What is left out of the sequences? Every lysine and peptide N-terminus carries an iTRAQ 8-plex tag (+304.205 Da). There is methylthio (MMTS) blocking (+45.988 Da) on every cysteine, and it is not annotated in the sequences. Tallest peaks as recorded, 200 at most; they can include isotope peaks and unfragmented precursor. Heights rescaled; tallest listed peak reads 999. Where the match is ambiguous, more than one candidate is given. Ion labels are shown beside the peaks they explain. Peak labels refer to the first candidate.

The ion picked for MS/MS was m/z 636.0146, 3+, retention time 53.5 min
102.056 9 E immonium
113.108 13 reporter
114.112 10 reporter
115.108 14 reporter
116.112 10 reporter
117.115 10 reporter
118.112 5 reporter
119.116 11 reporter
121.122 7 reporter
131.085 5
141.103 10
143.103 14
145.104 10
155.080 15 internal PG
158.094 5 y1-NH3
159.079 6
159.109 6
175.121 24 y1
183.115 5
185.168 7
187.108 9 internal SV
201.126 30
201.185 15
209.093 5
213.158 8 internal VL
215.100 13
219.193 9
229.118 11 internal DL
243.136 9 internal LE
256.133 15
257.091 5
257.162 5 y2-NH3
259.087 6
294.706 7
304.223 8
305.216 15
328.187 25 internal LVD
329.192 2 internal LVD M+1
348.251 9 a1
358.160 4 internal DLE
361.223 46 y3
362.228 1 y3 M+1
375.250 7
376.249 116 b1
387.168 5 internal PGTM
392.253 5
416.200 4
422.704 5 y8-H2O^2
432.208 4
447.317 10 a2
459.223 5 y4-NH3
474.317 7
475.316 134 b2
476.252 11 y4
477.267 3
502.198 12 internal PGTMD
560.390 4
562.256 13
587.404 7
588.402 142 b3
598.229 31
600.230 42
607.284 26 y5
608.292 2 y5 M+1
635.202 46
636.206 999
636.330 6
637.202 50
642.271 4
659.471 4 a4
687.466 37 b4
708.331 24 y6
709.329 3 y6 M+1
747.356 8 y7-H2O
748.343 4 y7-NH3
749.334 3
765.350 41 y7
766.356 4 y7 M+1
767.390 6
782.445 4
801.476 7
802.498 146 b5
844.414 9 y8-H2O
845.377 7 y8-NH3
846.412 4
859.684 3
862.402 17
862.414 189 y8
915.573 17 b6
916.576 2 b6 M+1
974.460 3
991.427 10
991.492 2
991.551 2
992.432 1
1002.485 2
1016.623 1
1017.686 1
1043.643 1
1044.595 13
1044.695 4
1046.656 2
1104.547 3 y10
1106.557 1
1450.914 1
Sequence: AVLVDLEPGTMDSVR
P(correct): 0.99
Lower-ranked matches: none close
Mods: only the fixed ones | Monoisotopic mass: 1905.0184 Da | Mass error: +1.9 ppm | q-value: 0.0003 | Neutral mass: 1905.022 Da | Order not shown by the fragments: S13-V14

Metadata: Organism(s): Homo sapiens. The sample: strain: Calu-3; material: cells. The enzyme used for digestion was trypsin. MS/MS acquired on TripleTOF 5600.